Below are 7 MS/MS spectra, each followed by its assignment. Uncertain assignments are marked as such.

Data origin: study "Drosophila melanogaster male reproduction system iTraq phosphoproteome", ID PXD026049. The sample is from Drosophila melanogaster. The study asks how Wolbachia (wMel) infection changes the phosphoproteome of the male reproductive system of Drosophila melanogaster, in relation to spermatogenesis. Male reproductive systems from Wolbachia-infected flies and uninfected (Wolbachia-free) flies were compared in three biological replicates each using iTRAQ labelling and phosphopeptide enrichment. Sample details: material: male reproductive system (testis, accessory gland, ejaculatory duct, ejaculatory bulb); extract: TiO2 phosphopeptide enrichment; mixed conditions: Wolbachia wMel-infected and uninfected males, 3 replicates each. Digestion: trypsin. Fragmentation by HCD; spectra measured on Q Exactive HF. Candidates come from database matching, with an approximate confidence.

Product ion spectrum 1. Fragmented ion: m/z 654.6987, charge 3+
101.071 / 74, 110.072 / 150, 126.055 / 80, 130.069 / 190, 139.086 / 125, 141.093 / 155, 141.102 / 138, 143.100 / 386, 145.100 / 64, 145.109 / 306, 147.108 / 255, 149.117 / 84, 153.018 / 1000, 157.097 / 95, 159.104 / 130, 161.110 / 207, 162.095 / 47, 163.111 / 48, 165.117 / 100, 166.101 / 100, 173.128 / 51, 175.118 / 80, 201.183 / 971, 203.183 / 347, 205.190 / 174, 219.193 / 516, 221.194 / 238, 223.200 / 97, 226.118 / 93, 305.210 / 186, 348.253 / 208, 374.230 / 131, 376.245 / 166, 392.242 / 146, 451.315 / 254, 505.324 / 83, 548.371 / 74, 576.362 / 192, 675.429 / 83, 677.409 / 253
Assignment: [iTRAQ8plex]-SLAVTSVRS[Phospho]PEK[iTRAQ8plex], toss-up / [iTRAQ8plex]-SLAVTS[Phospho]VRSPEK[iTRAQ8plex], long shot / [iTRAQ8plex]-SLAVT[Phospho]SVRSPEK[iTRAQ8plex], long shot
Same sequence; the site is what is uncertain.
Measured neutral mass: 1961.074 Da
Peak identities (top candidate): 305.21 cleaved tag | 392.24 b_1+ | 451.32 y_1+ | 505.32 b_2+ | 548.37 a_3+ | 576.36 b_3+ | 675.43 b_4+ | 677.41 y_3+

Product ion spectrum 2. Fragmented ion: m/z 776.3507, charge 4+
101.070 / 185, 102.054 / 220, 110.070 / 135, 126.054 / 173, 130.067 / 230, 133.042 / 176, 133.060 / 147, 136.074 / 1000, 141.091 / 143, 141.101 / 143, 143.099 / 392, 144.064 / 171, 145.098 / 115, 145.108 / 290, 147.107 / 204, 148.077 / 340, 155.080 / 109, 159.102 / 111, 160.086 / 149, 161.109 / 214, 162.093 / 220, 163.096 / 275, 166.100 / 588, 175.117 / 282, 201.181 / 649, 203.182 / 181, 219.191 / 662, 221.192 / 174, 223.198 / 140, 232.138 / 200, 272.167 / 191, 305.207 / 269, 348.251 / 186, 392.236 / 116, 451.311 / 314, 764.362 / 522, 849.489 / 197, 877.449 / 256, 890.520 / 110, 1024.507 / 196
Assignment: [iTRAQ8plex]-SEQDLFYDC[Carbamidomethyl]QGPGEDS[Phospho]PK[iTRAQ8plex]EGR, likely / [iTRAQ8plex]-SEQDLFY[Phospho]DC[Carbamidomethyl]QGPGEDSPK[iTRAQ8plex]EGR, long shot
Same sequence; the site is what is uncertain.
Measured neutral mass: 3101.374 Da
Peak identities (top candidate): 101.07 immonium Q | 102.05 immonium E | 133.04 immonium C(cam) | 136.07 immonium Y | 175.12 y_1+ | 232.14 y_2+ | 305.21 cleaved tag | 392.24 b_1+ | 764.36 b_4+ | 877.45 b_5+ | 890.52 y_5+ | 1024.51 b_6+

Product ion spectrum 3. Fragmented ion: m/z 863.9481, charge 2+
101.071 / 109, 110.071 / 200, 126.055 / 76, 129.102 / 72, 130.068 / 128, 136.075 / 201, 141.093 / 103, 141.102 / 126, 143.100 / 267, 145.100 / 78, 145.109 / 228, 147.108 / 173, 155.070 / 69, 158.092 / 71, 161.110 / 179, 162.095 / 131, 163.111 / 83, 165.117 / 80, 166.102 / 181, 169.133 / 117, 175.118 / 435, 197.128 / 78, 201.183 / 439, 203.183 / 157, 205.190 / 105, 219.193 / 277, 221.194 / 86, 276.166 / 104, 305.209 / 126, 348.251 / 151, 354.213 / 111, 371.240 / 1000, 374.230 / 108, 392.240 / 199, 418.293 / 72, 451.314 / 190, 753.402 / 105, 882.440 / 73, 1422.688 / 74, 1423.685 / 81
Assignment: [iTRAQ8plex]-SVFDEVYPDPVR, very likely
Molecular formula: C72[13C]7H119N18[15N]O24
Measured neutral mass: 1725.882 Da
Peak identities: 136.08 immonium Y | 158.09 y_1-NH3+ | 175.12 y_1+ | 305.21 cleaved tag | 354.21 y_3-NH3+ | 371.24 y_3+ | 392.24 b_1+ | 753.40 b_4+ | 882.44 b_5+

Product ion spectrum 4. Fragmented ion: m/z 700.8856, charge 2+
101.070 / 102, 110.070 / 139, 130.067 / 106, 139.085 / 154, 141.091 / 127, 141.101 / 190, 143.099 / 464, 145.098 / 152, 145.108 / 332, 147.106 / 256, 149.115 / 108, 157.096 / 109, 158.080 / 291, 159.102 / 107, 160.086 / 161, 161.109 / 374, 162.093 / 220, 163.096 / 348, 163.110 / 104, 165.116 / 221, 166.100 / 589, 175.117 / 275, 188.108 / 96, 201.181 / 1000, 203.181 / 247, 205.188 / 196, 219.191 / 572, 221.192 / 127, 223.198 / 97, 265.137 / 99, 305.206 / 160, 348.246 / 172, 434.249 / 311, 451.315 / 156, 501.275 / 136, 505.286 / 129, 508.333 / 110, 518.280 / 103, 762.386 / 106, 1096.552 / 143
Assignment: [iTRAQ8plex]-EAQEMGK[iTRAQ8plex], very likely
Molecular formula: C45[13C]14H101N15[15N]2O19S
Measured neutral mass: 1399.757 Da
Peak identities: 101.07 immonium Q | 305.21 cleaved tag | 434.25 b_1+ | 451.32 y_1+ | 505.29 b_2+ | 508.33 y_2+ | 762.39 b_4+

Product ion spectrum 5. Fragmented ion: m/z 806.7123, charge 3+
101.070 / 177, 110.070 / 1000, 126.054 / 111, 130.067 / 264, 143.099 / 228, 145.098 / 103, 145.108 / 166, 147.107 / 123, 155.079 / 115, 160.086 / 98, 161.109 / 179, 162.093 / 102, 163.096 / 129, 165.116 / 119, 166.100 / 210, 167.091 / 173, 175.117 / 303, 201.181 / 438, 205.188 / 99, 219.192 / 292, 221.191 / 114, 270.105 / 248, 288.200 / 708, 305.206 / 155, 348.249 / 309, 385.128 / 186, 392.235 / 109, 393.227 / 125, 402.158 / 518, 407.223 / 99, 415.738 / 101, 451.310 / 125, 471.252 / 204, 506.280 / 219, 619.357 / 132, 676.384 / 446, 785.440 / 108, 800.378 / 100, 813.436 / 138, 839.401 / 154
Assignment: [iTRAQ8plex]-SNIGHQTTAELGS[Phospho]SM[Oxidation]TDLR, toss-up / [iTRAQ8plex]-SNIGHQTTAELGSS[Phospho]M[Oxidation]TDLR, long shot / [iTRAQ8plex]-SNIGHQTTAELGSSM[Oxidation]T[Phospho]DLR, long shot / [iTRAQ8plex]-SNIGHQT[Phospho]TAELGSSM[Oxidation]TDLR, long shot
Same sequence; the site is what is uncertain.
Protein: Protein lava lamp (lva, Q8MSS1)
Measured neutral mass: 2417.115 Da
Peak identities (top candidate): 101.07 immonium Q | 110.07 immonium H | 175.12 y_1+ | 288.20 y_2+ | 305.21 cleaved tag | 392.24 b_1+ | 407.22 b_5++ | 471.25 b_6++ | 506.28 b_2+ | 619.36 b_3+ | 676.38 b_4+ | 813.44 b_5+

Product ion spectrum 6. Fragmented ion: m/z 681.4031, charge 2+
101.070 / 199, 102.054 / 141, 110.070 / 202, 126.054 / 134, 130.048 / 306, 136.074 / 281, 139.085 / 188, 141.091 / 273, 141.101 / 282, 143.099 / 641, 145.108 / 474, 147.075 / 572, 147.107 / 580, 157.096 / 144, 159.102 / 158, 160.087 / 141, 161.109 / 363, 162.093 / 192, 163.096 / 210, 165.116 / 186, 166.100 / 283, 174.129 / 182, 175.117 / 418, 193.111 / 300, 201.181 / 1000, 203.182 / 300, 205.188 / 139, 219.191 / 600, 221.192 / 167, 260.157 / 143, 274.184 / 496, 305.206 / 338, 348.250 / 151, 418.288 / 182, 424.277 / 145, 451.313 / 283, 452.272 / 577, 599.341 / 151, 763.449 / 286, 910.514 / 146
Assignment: [iTRAQ8plex]-FFPAGSK[iTRAQ8plex], very likely
Molecular formula: C51[13C]14H100N14[15N]2O15
Protein: Protein disulfide-isomerase A6 homolog (CaBP1, Q9V438)
Measured neutral mass: 1360.792 Da
Peak identities: 451.31 y_1+ | 599.34 b_2+ | 763.45 y_5+ | 910.51 y_6+

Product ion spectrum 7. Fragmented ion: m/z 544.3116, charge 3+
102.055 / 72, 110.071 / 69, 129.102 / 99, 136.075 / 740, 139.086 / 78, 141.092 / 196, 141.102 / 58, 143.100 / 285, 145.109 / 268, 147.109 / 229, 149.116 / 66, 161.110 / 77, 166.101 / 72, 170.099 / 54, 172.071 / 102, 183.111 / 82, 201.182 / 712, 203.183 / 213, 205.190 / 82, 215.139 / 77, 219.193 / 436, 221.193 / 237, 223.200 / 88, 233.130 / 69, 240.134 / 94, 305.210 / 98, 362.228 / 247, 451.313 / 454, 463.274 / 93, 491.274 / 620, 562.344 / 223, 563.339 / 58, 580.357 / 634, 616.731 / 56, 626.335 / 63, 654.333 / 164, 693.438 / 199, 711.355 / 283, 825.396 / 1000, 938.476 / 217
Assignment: [iTRAQ8plex]-GEYGNLIEK[iTRAQ8plex], near certain
Molecular formula: C59[13C]14H119N17[15N]2O22
Protein: Heat shock protein 60A (Hsp60A, O02649)
Measured neutral mass: 1629.913 Da
Peak identities: 102.06 immonium E | 136.08 immonium Y | 172.07 internal GN | 305.21 cleaved tag | 362.23 b_1+ | 451.31 y_1+ | 463.27 a_2+ | 491.27 b_2+ | 562.34 y_2-H2O+ | 580.36 y_2+ | 626.34 a_3+ | 654.33 b_3+ | 693.44 y_3+ | 711.36 b_4+ | 825.40 b_5+ | 938.48 b_6+